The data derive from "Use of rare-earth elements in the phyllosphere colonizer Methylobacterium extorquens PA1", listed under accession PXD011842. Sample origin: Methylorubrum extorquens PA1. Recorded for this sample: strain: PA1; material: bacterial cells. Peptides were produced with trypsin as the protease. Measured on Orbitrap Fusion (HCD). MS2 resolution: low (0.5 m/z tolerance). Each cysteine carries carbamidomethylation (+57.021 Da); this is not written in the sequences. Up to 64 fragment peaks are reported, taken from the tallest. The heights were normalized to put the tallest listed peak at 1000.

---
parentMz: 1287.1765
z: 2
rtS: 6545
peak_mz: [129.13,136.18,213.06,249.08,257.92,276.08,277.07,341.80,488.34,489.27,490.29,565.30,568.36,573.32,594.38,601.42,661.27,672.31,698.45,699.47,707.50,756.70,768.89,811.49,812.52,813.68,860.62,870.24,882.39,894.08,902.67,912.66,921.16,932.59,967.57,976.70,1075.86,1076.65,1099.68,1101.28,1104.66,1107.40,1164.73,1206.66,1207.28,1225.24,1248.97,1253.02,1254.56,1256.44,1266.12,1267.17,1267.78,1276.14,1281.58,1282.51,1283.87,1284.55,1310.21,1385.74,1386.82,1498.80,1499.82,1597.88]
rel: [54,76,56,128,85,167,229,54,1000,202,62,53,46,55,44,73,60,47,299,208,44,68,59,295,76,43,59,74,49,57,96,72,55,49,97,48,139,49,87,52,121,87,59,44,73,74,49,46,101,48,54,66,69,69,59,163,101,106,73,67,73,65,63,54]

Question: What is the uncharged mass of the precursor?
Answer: First m/z − 1.00728, then × 2: 2572.338 Da.

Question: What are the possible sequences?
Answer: YIVTDDGLVVLASEMGVLPIPDEK (99%)

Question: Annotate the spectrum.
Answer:
m/z 276.08: y2
m/z 488.34: y4
m/z 601.42: y5
m/z 698.45: y6
m/z 811.49: y7
m/z 967.57: y9
m/z 1385.74: y13
m/z 1498.80: y14
m/z 1597.88: y15
m/z 1099.68: y21(2+)
m/z 277.07: b2
m/z 707.50: b6
m/z 976.70: b9
m/z 1075.86: b10
m/z 129.13: y1-18
m/z 249.08: a2
m/z 489.27: y4 isotope
m/z 812.52: y7 isotope
m/z 1386.82: y13 isotope
m/z 1499.82: y14 isotope